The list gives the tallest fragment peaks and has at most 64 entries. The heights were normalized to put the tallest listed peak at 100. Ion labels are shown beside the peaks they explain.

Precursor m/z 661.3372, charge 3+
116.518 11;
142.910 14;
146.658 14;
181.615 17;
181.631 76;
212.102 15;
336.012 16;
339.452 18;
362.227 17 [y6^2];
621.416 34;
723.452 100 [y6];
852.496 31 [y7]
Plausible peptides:
#1 SMQQVDVNDIEPPQLIR 60%
#2 another sequence or form 40%

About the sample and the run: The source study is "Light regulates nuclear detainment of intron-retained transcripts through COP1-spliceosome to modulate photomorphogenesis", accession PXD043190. The sample is from Arabidopsis thaliana. Sample details: genotype: DCS2 overexpression (YFP tag); treatment: immunoprecipitation bait DCS2 (YFP tag). The proteins were cleaved with trypsin. The instrument in this experiment was Orbitrap Fusion; ions were fragmented by HCD.